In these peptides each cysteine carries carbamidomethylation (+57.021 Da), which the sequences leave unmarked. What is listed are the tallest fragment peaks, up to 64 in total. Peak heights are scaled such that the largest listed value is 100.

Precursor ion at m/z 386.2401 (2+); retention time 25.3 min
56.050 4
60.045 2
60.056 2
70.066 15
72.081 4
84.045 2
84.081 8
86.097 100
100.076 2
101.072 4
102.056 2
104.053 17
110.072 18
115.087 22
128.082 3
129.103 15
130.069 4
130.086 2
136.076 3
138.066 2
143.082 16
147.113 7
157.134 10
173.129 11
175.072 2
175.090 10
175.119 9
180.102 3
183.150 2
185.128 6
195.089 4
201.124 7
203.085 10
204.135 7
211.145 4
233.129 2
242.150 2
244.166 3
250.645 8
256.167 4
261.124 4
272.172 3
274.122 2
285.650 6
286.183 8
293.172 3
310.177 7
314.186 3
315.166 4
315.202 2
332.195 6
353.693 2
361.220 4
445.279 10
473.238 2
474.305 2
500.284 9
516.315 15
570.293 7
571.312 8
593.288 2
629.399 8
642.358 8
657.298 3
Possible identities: {"AALAIQGK": "99%"}
Mods: none | Calculated monoisotopic mass: 770.4650 Da | Mass error: +0.8 ppm | Explained intensity: 51% | Bonds covered: 6 of 7 | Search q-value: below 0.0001
Ions assigned: immonium L/I at 86.097 | a2 at 115.087 | b2 at 143.082 | y5 at 516.315 | y1-H2O at 129.103 | y4 at 445.279 | internal AL-CO at 157.134 | immonium K-NH3 at 84.081 | y6 at 629.399 | y2 at 204.135 | y1 at 147.113 | internal AL at 185.128 | y3 at 332.195 | b3 at 256.167 | immonium Q at 101.072 | y3-NH3 at 315.166 | immonium Q-NH3 at 84.045 | y1-NH3 at 130.086 | internal IQ at 242.150 | y6++ at 315.202

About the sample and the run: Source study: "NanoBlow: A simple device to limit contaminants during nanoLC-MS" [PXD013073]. Biological source: Mus musculus. Experimental condition: material: brain tryptic digest; dose: 100 ng peptide injected. The protein sample was treated with trypsin for digestion. Instrument: Q Exactive, HCD.